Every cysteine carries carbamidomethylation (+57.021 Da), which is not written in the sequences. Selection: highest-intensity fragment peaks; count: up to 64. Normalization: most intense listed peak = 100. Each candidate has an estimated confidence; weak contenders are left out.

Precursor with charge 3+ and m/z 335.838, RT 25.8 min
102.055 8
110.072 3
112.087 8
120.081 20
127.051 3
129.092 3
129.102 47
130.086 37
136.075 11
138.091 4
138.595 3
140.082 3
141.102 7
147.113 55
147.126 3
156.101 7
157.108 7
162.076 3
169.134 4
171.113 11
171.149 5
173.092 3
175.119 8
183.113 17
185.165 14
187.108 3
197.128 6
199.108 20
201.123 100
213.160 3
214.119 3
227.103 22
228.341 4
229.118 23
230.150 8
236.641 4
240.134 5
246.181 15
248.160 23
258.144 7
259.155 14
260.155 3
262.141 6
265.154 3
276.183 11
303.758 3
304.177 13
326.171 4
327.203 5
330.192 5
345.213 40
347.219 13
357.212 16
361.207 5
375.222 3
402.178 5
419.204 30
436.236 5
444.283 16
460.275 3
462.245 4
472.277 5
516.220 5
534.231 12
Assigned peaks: 102.055 -> immonium E, 112.087 -> immonium R-NH3, 120.081 -> immonium F, 129.102 -> y1-H2O, 130.086 -> y1-NH3, 147.113 -> y1, 236.641 -> y4²⁺, 246.181 -> y2, 276.183 -> a2, 304.177 -> b2, 326.171 -> int(PEV), 357.212 -> y3-H2O, 375.222 -> y3, 402.178 -> b3-NH3, 419.204 -> b3, 472.277 -> y4, 516.220 -> b4-H2O, 534.231 -> b4
ID: RFDDPEVK
Certainty: very high
Runners-up: none
Modifications: none | Calculated monoisotopic mass: 1004.4927 Da | Bonds covered: 6 of 7 | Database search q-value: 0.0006 | Taxon: Drosophila melanogaster

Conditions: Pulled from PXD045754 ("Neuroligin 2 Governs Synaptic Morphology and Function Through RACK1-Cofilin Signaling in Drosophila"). The sample originates from Drosophila melanogaster. The sample: extract: affinity pull-down. Protein cleavage by trypsin. Instrument = Q Exactive; fragmentation = HCD.